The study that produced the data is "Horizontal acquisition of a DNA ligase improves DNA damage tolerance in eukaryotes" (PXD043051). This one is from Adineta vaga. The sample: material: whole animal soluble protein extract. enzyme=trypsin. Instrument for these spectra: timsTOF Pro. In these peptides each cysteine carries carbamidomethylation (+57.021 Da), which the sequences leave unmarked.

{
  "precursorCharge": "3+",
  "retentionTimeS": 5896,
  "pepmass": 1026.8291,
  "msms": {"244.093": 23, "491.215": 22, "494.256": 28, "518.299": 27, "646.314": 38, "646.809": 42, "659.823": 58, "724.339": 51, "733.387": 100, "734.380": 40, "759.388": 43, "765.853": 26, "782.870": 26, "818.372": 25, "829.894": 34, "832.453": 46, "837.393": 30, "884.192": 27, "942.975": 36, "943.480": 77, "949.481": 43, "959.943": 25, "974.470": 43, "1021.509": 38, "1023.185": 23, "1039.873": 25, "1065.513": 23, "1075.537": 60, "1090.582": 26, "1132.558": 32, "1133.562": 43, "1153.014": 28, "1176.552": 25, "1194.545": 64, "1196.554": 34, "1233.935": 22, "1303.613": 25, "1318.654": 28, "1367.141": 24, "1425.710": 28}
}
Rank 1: MTIFIDDINMPIINEWGDQVTNEITR
ID confidence: 0.90
PTMs: none
Molecular formula: C135H212N34O44S2
Theoretical neutral mass: 3077.4838 Da
Precursor mass error: -6.0 ppm
Bonds covered: 10 of 25
Precursor neutral mass: 3077.465 Da
Marked peaks:
* 244.093 = int NE
* 491.215 = int FIDD
* 518.299 = y4
* 659.823 = y11++
* 724.339 = y12++
* 733.387 = y6
* 818.372 = b7-H2O
* 832.453 = y7
* 942.975 = y16++
* 943.480 = y8-NH3
* 949.481 = b8
* 1065.513 = y18++
* 1075.537 = y9
* 1132.558 = y10
* 1133.562 = y10 isotope
* 1176.552 = b10-H2O
* 1194.545 = b10
* 1318.654 = y11
* 1367.141 = y23++